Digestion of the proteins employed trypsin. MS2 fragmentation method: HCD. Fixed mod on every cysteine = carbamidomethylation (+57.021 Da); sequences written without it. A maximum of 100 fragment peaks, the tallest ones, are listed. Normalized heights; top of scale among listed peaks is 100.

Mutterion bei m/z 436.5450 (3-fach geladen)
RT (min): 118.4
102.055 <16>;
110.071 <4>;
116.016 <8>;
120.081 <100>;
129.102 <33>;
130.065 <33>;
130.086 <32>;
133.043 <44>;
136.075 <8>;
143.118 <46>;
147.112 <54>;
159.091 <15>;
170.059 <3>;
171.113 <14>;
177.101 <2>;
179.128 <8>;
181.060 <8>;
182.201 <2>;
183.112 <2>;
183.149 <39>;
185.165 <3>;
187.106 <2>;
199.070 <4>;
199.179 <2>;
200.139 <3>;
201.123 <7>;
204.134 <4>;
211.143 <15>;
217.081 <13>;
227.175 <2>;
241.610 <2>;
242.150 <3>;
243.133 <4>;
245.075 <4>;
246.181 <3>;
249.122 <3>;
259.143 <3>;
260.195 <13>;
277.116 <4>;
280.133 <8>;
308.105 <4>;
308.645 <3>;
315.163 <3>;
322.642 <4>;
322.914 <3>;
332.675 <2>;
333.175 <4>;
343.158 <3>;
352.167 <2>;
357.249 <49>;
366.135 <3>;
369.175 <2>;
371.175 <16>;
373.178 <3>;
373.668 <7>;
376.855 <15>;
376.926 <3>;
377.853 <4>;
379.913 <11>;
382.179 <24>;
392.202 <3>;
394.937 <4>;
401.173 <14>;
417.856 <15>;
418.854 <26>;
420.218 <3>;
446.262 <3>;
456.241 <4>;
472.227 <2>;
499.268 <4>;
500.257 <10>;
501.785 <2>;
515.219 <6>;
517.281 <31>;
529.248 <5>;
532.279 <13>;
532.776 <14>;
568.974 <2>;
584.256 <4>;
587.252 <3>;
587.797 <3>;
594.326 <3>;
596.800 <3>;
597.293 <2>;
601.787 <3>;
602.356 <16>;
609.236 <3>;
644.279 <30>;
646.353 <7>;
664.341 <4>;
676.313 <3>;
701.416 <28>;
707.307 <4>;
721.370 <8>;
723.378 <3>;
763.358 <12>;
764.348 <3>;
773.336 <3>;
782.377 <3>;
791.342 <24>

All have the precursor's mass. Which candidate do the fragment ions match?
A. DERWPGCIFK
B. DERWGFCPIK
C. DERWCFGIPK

DERWGFCPIK, candidate B.

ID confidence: 99%
Peak annotations:
E immonium 102.055
F immonium 120.081
y1-H2O 129.102
y1-NH3 130.086
C(cam) immonium 133.043
y1 147.112
W immonium 159.091
y3++ 179.128
int. PI-CO 183.149
int. PI 211.143
a2 217.081
b2 245.075
y4++ 259.143
y2 260.195
int. FC 308.105
b5++ 322.642
y5++ 332.675
y3 357.249
int. CPI 371.175
a3 373.178
b3 401.173
int. ERW 472.227
y4-H2O 499.268
y4-NH3 500.257
y4 517.281
int. ERWG 529.248
y8++ 532.279
y8++ iso1 532.776
b4 587.252
y9-H2O++ 587.797
y9++ 596.800
b5 644.279
y5 664.341
y6 721.370
b6-H2O 773.336
b6 791.342